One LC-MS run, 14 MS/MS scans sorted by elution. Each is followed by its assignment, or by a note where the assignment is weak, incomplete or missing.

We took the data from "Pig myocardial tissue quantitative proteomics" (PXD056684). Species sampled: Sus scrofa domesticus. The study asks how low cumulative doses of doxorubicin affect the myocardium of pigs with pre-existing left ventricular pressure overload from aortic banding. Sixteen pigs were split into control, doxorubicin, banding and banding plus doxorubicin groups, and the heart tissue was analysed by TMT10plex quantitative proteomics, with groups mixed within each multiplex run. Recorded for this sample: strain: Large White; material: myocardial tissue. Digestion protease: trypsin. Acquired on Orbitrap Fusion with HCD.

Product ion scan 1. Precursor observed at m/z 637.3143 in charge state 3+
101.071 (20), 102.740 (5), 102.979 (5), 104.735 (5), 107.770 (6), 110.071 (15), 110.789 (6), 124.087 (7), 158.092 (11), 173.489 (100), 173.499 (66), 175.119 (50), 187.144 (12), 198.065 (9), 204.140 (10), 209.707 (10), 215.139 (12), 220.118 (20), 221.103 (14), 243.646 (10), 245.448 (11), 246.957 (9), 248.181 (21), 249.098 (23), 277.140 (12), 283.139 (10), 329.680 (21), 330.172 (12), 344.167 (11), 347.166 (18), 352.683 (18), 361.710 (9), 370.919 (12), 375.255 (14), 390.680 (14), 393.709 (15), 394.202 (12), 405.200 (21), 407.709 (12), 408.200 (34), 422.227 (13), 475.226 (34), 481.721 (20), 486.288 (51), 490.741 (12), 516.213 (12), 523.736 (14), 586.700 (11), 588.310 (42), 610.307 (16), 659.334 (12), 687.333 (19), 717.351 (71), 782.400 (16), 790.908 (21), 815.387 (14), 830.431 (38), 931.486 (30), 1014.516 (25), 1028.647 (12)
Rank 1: QHRPGQQM[Oxidation]TLEIQGDR
Confidence in the match: 98%
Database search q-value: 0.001
Stretches of unproven order: Q1-R3, P4-Q6, Q7-M8, G14-D15
Peak labels: y1 +R (175.119); y3 +GD (347.166); y4 +Q (475.226); y5 +I (588.310); y6 +E (717.351); y7 +L (830.431); y8 +T (931.486); b3 +QHR (422.227); b6^2+ +PGQ (352.683); y1-NH3 (158.092); y9-CH4SO (1014.516); b2-NH3 (249.098); b3-NH3 (405.200); b6-NH3 (687.333); b6-NH3^2+ (344.167); b7-NH3 (815.387); b7-H2O^2+ (407.709); b7-NH3^2+ (408.200); b8-NH3^2+ (481.721); a1 (101.071); int. TL-CO (187.144); int. TL (215.139); int. PGQ (283.139); H immonium (110.071)

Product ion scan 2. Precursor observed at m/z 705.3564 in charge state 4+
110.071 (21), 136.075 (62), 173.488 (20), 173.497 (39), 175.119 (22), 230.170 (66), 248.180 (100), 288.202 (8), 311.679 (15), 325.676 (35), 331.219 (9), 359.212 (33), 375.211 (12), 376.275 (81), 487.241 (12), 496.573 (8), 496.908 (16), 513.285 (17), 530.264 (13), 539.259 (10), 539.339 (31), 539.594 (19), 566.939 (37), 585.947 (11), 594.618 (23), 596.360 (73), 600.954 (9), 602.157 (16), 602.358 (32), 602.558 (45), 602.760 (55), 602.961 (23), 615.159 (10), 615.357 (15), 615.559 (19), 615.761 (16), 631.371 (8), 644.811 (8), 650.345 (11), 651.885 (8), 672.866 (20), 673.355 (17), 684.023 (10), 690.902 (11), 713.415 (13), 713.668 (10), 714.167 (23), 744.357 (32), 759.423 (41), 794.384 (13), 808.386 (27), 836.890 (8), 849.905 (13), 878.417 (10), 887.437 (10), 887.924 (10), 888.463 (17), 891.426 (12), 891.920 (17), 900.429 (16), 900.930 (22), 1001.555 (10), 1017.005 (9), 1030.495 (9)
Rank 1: [TMT6plex]-EPGHVEESH[Carbamidomethyl]AQQTTLEYGYK[TMT6plex]
Confidence in the match: 70%
Peak labels: y1 +K[TMT6plex] (376.275); y2 +Y (539.339); y3 +G (596.360); y4 +Y (759.423); y5 +E (888.463); y6 +L (1001.555); b1 +[TMT6plex]-E (359.212); b3 +PG (513.285); b4 +H (650.345); b4^2+ (325.676); b5^2+ +V (375.211); b9^2+ (644.811); b11^2+ +AQ (744.357); b11^3+ (496.573); b12^2+ +Q (808.386); b12^3+ (539.259); b16^2+ (1030.495); b13-H2O^2+ (849.905); b14-H2O^2+ (900.429); a1 (331.219); H immonium (110.071); Y immonium (136.075); tag ion (230.170); b12^3+ isotope (539.594); b14-H2O^2+ isotope (900.930)

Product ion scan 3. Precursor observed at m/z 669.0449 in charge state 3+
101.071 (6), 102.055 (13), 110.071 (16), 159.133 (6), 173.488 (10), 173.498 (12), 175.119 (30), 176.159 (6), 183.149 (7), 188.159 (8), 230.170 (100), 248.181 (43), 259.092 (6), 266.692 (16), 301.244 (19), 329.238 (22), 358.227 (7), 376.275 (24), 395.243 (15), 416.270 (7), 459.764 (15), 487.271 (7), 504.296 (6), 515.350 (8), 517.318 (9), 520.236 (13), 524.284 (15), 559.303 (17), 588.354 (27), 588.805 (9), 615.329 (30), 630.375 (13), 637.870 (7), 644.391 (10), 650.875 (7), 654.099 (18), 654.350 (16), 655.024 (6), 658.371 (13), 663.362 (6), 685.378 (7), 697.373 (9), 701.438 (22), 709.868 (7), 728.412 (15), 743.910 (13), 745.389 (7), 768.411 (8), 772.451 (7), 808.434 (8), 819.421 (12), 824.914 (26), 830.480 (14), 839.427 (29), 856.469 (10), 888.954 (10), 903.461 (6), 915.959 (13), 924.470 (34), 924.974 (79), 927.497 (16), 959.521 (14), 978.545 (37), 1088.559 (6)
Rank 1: [TMT6plex]-QEQIQAVPLAHSQAVR via the M+1 peak
Confidence in the match: 99%
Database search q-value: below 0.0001
Stretches of unproven order: A6-V7, P8-L9, H11-V15
Peak labels: y1 +R (175.119); y6 (697.373); y7 +A (768.411); y9 +PL (978.545); b1 +[TMT6plex]-Q (358.227); b2 +E (487.271); b3 +Q (615.329); b4 +I (728.412); b5 +Q (856.469); Q immonium (101.071); E immonium (102.055); H immonium (110.071); tag ion (230.170)

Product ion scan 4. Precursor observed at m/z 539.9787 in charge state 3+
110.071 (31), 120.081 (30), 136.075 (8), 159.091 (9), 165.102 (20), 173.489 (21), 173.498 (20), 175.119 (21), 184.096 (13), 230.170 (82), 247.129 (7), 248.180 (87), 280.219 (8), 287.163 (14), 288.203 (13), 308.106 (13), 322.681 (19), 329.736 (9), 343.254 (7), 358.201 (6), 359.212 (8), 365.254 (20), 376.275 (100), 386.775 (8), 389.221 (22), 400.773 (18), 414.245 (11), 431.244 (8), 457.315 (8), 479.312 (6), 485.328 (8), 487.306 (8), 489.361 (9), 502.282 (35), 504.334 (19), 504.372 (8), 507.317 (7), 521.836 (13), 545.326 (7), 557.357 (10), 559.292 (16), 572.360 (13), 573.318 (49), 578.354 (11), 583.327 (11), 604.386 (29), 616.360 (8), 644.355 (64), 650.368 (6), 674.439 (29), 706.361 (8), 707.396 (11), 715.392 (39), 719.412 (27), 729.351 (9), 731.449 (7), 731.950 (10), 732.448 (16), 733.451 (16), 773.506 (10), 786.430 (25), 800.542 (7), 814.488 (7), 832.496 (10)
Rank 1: [TMT6plex]-SNAAAAALDK[Succinyl]K[TMT6plex]
Confidence in the match: 90%
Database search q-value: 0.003
Stretches of unproven order: S1-N2
Peak labels: y1 +K[TMT6plex] (376.275); y2 +K[Succinyl] (604.386); y3 +D (719.412); y4 +L (832.496); b2 +[TMT6plex]-SN (431.244); b3 +A (502.282); b4 +A (573.318); b5 +A (644.355); b6 +A (715.392); b7 +A (786.430); y4-H2O (814.488); a4 (545.326); a5 (616.360); tag ion (230.170)

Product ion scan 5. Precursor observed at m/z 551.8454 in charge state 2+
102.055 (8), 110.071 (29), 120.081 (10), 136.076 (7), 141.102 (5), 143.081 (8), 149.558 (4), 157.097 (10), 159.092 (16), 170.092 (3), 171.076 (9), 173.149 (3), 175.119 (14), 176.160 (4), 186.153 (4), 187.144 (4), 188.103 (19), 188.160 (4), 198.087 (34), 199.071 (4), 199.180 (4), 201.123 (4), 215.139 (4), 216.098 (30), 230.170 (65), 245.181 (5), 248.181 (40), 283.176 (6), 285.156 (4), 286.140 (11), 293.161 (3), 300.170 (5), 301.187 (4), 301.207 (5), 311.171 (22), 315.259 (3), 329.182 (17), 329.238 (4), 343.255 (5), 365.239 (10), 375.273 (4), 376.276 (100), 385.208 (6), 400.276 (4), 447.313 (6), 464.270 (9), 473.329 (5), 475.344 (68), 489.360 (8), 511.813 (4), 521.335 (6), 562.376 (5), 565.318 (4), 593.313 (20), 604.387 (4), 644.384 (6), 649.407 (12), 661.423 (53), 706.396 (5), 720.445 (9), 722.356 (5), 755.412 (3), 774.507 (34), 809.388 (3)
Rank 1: NTILWVK[TMT6plex]
Confidence in the match: 98%
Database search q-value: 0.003
Stretches of unproven order: N1-T2
Peak labels: y1 +K[TMT6plex] (376.276); y2 +V (475.344); y3 +W (661.423); y4 +L (774.507); b2 +NT (216.098); b3 +I (329.182); b2-H2O (198.087); b2-NH3 (199.071); b3-H2O (311.171); a2 (188.103); a3 (301.187); int. TI-CO (187.144); int. TI (215.139); int. LW (300.170); W immonium (159.092); tag ion (230.170)

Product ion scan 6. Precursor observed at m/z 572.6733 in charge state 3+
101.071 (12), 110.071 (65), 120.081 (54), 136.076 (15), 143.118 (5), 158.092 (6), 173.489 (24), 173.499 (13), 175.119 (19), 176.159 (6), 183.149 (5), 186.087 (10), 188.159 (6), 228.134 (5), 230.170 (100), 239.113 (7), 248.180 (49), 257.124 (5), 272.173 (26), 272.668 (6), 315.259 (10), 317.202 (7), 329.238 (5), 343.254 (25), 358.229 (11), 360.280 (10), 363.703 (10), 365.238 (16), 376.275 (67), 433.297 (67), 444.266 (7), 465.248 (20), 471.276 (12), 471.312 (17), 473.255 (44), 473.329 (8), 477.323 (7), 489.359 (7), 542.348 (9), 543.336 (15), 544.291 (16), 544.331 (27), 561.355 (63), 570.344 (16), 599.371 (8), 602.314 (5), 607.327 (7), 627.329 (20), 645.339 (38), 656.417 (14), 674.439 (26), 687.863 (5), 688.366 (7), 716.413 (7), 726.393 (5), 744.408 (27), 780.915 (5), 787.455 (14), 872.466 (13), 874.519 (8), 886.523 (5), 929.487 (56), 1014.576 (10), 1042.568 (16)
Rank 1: [TMT6plex]-QN[Deamidated]ATVQGLIQGK[TMT6plex]
Confidence in the match: 95%
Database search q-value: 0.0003
Stretches of unproven order: none
Peak labels: y1 +K[TMT6plex] (376.275); y2 +G (433.297); y3 +Q (561.355); y4 +I (674.439); b1 +[TMT6plex]-Q (358.229); b2 +N[Deamidated] (473.255); b3 +A (544.291); b4 +T (645.339); b5 +V (744.408); b6 +Q (872.466); b7 +G (929.487); b8 +L (1042.568); y3-NH3 (544.331); y3-NH3^2+ (272.668); b4-H2O (627.329); b5-H2O (726.393); a5 (716.413); a8 (1014.576); int. QG-CO (158.092); int. QG (186.087); int. VQ (228.134); Q immonium (101.071); tag ion (230.170)

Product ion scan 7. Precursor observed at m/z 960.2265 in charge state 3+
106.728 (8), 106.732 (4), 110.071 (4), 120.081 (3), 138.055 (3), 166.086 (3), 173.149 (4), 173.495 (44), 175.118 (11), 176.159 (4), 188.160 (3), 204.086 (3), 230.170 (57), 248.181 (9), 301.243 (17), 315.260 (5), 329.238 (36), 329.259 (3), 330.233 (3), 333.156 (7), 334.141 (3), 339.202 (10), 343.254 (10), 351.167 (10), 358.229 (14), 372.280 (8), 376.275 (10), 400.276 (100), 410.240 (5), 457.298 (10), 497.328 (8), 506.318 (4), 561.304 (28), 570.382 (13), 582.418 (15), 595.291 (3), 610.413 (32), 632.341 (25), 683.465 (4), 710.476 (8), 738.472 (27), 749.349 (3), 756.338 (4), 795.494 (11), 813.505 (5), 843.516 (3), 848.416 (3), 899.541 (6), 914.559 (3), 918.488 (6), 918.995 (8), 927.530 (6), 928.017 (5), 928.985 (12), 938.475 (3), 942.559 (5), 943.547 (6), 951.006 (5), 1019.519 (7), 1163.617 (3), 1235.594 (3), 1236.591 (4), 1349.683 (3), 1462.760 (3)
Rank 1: [TMT6plex]-LEAELAAHEPAIQGVLDTGK[TMT6plex]K[TMT6plex] via the M+1 peak
Confidence in the match: 35%
Peak labels: y1 +K[TMT6plex] (376.275); b1 +[TMT6plex]-L (343.254); b7 (927.530); b16-NH3^2+ (928.017); a1 (315.260); a7 (899.541); H immonium (110.071); tag ion (230.170)

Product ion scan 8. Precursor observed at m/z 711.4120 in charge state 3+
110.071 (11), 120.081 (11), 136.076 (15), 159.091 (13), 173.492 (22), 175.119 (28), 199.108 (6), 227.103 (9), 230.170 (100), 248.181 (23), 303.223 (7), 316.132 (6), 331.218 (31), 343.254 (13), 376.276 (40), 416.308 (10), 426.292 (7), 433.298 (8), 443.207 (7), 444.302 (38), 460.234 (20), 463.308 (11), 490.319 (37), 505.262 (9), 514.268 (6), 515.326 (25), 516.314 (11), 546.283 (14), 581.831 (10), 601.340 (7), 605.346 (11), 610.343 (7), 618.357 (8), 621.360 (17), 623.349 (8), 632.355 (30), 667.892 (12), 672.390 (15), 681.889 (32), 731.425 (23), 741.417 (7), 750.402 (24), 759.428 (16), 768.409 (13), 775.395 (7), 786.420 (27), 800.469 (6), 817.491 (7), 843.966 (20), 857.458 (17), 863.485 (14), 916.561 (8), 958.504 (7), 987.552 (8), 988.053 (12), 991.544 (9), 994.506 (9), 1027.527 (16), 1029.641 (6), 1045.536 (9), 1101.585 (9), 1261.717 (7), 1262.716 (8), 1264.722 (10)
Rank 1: [TMT6plex]-TIPMSINDIVK[TMT6plex]PGMR via the M+2 peak
Confidence in the match: 99%
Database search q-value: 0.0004
Stretches of unproven order: P3-M4, I6-D8, P12-M14
Peak labels: y1 +R (175.119); y4 +PGM (460.234); y5 +K[TMT6plex] (817.491); y6 +V (916.561); y7 +I (1029.641); y7^2+ (515.326); y13^2+ (843.966); b1 +[TMT6plex]-T (331.218); b2 +I (444.302); b4 +PM (672.390); b5 +S (759.428); b8 +IND (1101.585); y4-NH3 (443.207); y5-NH3 (800.469); b2-H2O (426.292); b5-H2O (741.417); a1 (303.223); a2 (416.308); int. PMS (316.132); tag ion (230.170)

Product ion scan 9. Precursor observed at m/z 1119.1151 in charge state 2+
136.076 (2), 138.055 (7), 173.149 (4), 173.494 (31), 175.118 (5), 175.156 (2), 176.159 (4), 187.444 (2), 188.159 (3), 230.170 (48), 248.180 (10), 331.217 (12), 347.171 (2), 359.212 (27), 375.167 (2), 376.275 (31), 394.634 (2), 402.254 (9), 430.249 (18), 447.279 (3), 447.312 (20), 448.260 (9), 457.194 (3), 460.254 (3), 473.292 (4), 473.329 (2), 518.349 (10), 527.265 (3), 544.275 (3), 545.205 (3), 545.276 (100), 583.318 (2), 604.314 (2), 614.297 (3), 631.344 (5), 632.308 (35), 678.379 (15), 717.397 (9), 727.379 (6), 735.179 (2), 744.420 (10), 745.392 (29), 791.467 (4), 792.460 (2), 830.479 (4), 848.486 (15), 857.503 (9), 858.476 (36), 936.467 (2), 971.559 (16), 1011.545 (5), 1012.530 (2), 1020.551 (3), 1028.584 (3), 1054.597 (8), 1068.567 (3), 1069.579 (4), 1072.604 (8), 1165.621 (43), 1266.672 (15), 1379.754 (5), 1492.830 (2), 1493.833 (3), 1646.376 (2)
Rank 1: [TMT6plex]-EAN[Deamidated]SIIITPGYGLC[Carbamidomethyl]AAK[TMT6plex]
Confidence in the match: 99%
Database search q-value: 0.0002
Stretches of unproven order: none
Peak labels: y1 +K[TMT6plex] (376.275); y2 +A (447.312); y3 +A (518.349); y4 +C[Carbamidomethyl] (678.379); y5 +L (791.467); y6 +G (848.486); y7 +Y (1011.545); y8 +G (1068.567); y9 +P (1165.621); y9^2+ (583.318); y10 +T (1266.672); y11 +I (1379.754); y12 +I (1492.830); b1 +[TMT6plex]-E (359.212); b2 +A (430.249); b3 +N[Deamidated] (545.276); b4 +S (632.308); b5 +I (745.392); b6 +I (858.476); b7 +I (971.559); b8 +T (1072.604); b3-H2O (527.265); b4-H2O (614.297); b5-H2O (727.379); b8-H2O (1054.597); a1 (331.217); a2 (402.254); a4 (604.314); a5 (717.397); a6 (830.479); int. PGYG (375.167); Y immonium (136.076); tag ion (230.170); y12 isotope (1493.833)

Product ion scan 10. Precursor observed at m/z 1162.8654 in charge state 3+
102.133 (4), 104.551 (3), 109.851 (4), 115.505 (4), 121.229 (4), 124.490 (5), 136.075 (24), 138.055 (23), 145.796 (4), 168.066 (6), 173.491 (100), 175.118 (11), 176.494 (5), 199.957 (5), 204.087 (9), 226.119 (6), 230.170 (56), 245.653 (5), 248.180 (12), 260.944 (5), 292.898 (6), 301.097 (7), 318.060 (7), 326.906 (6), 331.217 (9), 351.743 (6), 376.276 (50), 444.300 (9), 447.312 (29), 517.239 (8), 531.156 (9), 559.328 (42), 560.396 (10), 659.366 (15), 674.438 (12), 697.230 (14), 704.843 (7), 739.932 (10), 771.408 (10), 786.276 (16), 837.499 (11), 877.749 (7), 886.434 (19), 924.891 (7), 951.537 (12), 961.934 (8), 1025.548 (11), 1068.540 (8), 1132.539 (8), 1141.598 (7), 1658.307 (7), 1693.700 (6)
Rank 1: [TMT6plex]-TLDPDDM[Oxidation]VYC[Carbamidomethyl]GTYDN[Deamidated]ALDNDNYNLAK[TMT6plex] via the M+1 peak
Confidence in the match: 40%
Could also be: [TMT6plex]-TLDPDDM[Oxidation]VYC[Carbamidomethyl]GTYDNALDNDNYNLAK[TMT6plex] via the M+2 peak, 30%; [TMT6plex]-TLDPDDM[Oxidation]VYC[Carbamidomethyl]GTYDNALDN[Deamidated]DNYNLAK[TMT6plex] via the M+1 peak, 20%
Either deamidation, or the instrument picked a heavier isotope.
Peak labels for the first candidate: y1 +K[TMT6plex] (376.276); y2 +A (447.312); y3 +L (560.396); y4 +N (674.438); y5 +Y (837.499); y6 +N (951.537); b1 +[TMT6plex]-T (331.217); b2 +L (444.300); b3 +D (559.328); b5 +PD (771.408); b6 +D (886.434); b8 +M[Oxidation]V (1132.539); b8-CH4SO (1068.540); Y immonium (136.075); tag ion (230.170)

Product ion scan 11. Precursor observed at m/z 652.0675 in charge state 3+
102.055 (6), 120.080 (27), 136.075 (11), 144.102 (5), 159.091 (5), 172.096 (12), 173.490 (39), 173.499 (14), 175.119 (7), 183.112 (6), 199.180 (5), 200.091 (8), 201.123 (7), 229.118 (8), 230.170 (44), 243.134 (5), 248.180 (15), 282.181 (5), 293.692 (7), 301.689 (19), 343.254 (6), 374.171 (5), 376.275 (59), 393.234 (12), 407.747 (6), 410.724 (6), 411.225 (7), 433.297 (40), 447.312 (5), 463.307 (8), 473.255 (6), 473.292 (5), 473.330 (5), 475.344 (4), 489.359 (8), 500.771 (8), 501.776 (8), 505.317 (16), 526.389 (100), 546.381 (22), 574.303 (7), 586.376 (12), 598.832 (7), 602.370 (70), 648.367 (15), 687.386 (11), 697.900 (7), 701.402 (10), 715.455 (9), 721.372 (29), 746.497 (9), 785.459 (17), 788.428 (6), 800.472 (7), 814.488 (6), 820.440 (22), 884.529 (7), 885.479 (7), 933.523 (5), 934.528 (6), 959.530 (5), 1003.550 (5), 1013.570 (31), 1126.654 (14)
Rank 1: [TMT6plex]-VLDK[Succinyl]VELLLPEK[TMT6plex]
Confidence in the match: 90%
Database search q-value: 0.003
Stretches of unproven order: V1-K4
Peak labels: y1 +K[TMT6plex] (376.275); y2 +E (505.317); y3 +P (602.370); y3^2+ (301.689); y4 +L (715.455); b4 (785.459); b4^2+ (393.234); b5 +V (884.529); b6 +E (1013.570); b7 +L (1126.654); E immonium (102.055); tag ion (230.170)

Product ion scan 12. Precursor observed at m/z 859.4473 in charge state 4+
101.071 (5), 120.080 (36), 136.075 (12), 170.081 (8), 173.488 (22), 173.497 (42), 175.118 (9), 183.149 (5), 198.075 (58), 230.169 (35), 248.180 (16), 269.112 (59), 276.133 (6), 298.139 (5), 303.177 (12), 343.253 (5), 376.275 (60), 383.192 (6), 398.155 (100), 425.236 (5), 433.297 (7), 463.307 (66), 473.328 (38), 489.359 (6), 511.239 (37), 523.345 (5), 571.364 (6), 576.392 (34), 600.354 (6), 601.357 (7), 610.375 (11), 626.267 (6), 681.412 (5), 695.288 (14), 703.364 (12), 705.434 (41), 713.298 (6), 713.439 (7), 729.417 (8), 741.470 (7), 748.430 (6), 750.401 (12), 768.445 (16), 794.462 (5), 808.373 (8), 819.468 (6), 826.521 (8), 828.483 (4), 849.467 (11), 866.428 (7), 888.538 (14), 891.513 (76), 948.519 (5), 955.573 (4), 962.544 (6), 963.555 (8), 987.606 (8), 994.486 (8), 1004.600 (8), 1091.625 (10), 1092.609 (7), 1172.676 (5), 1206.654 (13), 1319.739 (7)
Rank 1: [TMT6plex]-ENMVYQFQVAAM[Oxidation]NIAGLGEPSAVSASFK[TMT6plex] via the M+1 peak
Confidence in the match: 70%
Could also be: [TMT6plex]-ENMVYQFQVAAMNIAGLGEP[Oxidation]SAVSASFK[TMT6plex] via the M+1 peak, 15%
Too few site-determining ions to place the modification firmly.
Peak labels for the first candidate: y1 +K[TMT6plex] (376.275); y2 +F (523.345); y3 +S (610.375); y4 +A (681.412); y5 +S (768.445); b4 (703.364); b5 +Y (866.428); b6 +Q (994.486); Q immonium (101.071); F immonium (120.080); Y immonium (136.075); tag ion (230.169)

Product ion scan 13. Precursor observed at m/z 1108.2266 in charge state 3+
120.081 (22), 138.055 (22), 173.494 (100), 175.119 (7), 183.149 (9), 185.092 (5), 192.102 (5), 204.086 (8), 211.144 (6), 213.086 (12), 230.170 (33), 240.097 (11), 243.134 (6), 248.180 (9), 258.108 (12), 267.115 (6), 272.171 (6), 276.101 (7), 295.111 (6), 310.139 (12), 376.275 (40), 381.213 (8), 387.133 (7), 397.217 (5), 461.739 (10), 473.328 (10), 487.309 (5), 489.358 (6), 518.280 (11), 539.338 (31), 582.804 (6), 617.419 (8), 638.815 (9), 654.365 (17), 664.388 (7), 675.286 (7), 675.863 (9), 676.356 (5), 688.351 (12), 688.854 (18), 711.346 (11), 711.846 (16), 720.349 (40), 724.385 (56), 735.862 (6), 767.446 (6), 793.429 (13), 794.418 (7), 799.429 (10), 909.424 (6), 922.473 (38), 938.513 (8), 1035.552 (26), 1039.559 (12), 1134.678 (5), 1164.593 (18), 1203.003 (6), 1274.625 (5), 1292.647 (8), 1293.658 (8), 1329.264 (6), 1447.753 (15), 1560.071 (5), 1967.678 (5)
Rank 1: [TMT6plex]-FSK[Lactyl]EEIEQM[Oxidation]FAAFPPDVTGNLDYK[TMT6plex]
Confidence in the match: 75%
Peak labels: y1 +K[TMT6plex] (376.275); y2 +Y (539.338); y3 +D (654.365); y4 +L (767.446); y6 +GN (938.513); y7 +T (1039.559); y10^2+ +PDV (675.863); y11 +P (1447.753); y11^2+ (724.385); b3 +[TMT6plex]-FSK[Lactyl] (664.388); b4 +E (793.429); b4^2+ (397.217); b5 +E (922.473); b5^2+ (461.739); b6 +I (1035.552); b6^2+ (518.280); b7 +E (1164.593); b7^2+ (582.804); b8 +Q (1292.647); b9^2+ +M[Oxidation] (720.349); b9-H2O^2+ (711.346); int. PD-CO (185.092); int. PD (213.086); int. EQ-H2O (240.097); int. EI (243.134); int. EQ (258.108); int. M[Oxidation]F-CO (267.115); int. QM[Oxidation] (276.101); int. M[Oxidation]F (295.111); int. PPD (310.139); F immonium (120.081); tag ion (230.170); b9-H2O^2+ isotope (711.846); b8 isotope (1293.658)

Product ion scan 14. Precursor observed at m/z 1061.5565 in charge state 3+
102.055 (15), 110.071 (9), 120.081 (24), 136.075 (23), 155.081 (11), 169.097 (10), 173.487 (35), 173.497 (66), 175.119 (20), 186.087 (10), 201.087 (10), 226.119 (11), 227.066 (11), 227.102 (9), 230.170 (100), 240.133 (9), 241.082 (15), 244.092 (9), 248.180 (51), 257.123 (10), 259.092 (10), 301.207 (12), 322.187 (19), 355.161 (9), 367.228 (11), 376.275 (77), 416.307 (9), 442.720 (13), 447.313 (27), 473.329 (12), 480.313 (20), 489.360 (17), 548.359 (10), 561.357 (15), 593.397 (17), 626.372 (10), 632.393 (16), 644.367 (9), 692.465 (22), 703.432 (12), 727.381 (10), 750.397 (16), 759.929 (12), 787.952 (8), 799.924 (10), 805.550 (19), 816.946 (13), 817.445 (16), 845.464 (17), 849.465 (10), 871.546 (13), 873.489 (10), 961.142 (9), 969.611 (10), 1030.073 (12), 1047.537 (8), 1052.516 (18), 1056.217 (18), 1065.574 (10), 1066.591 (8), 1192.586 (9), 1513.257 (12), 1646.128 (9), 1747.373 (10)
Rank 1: [TMT6plex]-HILVLYNC[Carbamidomethyl]QLDMTGEVSFQAANAK[TMT6plex] via the M+2 peak
Confidence in the match: 98%
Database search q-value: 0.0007
Stretches of unproven order: Y6-D11, M12-Q19
Peak labels: y1 +K[TMT6plex] (376.275); y2 +A (447.313); y3 +N (561.357); y4 +A (632.393); y5 +A (703.432); b1 +[TMT6plex]-H (367.228); b2 +I (480.313); b3 +L (593.397); b4 +V (692.465); b5 +L (805.550); b11^2+ (799.924); int. AAN (257.123); E immonium (102.055); H immonium (110.071); F immonium (120.081); Y immonium (136.075); tag ion (230.170)